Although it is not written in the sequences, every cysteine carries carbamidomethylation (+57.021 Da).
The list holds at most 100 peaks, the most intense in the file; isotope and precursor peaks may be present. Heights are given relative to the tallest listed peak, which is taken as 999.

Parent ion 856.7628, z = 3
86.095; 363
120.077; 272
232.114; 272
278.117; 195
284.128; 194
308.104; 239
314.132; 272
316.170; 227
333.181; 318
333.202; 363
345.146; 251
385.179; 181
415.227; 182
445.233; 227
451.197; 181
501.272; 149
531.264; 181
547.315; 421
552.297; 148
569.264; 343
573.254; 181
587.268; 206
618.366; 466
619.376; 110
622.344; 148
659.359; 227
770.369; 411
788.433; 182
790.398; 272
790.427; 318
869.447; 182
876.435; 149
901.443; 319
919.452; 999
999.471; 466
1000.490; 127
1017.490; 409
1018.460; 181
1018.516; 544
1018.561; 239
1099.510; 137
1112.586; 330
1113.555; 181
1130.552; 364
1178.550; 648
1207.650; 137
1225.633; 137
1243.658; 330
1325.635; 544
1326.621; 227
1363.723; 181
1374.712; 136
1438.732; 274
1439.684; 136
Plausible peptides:
- ETTISQQSAAILFCVEGDATLWK, probability 90%
Elemental formula: C113H178N28O38S
Theoretical neutral mass: 2567.2578 Da
Share of listed intensity explained: 55%
Bonds covered: 10 of 22
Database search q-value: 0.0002
Organism: Escherichia coli
Observed mass: 2567.267 Da
Stretches of unproven order: E1-I4, S5-A10, G17-D18, T20-K23
Explained peaks: L/I immonium = 86.10 | internal FC = 308.10 | b3-H2O+ = 314.13 | y2-NH3+ = 316.17 | b4+ = 445.23 | y4+ = 547.32 | y5+ = 618.37 | b7-H2O+ = 770.37 | y7+ = 790.40 | y8-H2O+ = 901.44 | y8+ = 919.45 | b10-H2O+ = 999.47 | b10+ = 1017.49 | y9+ = 1018.52 | b11-NH3+ = 1113.56 | b11+ = 1130.55 | y10+ = 1178.55 | b12-H2O+ = 1225.63 | b12+ = 1243.66 | y11+ = 1325.64 | y12+ = 1438.73

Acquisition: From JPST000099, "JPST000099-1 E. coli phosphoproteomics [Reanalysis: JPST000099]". Sample species: Escherichia coli. The protease here was trypsin. Note that the instrument was TripleTOF 5600.